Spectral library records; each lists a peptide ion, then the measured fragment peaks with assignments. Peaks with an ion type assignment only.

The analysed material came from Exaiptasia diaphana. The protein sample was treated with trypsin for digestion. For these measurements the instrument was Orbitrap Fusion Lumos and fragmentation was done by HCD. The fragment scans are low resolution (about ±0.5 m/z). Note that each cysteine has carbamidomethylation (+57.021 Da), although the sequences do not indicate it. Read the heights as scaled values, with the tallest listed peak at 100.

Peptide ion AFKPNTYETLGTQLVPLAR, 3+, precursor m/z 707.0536
'120.11' '41' immonium F
'136.15' '47' immonium Y
'175.18' '33' y_1
'439.31' '23' y_4-17
'456.36' '100' y_4
'457.30' '30' y_4 iso1
'555.46' '55' y_5
'556.46' '26' y_5 iso1
'650.43' '33' y_6-18
'668.46' '68' y_6
'669.51' '32' y_6 iso1
'779.59' '28' y_7-17
'796.55' '36' y_7
'897.65' '21' y_8
'937.66' '22' b_17^2+
'951.51' '54' b_8
'952.54' '26' b_8 iso1
'954.65' '44' y_9
'955.66' '32' y_9 iso1
'1165.65' '41' b_10
Conf.: 0.99

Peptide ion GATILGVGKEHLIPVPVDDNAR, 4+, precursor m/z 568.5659
'129.22' '42' b_2
'393.88' '48' y_7^2+
'456.23' '24' b_5
'475.29' '23' y_4
'532.46' '24' b_11^2+
'589.05' '39' b_12^2+
'590.23' '100' y_5
'591.23' '34' y_5 iso1
'645.33' '30' b_13^2+
'673.49' '20' y_12^2+
'689.37' '37' y_6
'743.41' '21' b_15^2+
'786.41' '47' y_7
Conf.: 0.99

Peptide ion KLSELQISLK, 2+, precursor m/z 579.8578
'129.15' '100' y_1-18
'147.13' '33' y_1
'214.14' '9' a_2
'225.18' '11' b_2-17
'242.14' '24' b_2
'329.22' '10' b_3
'347.17' '27' y_3
'430.29' '11' a_4
'458.47' '10' b_4
'460.38' '13' y_4
'830.55' '9' y_7
'882.58' '10' b_8-17
'899.61' '12' b_8
'917.67' '79' y_8
'918.63' '45' y_8 iso1
'1030.66' '28' y_9
'1031.60' '17' y_9 iso1
Conf.: 0.99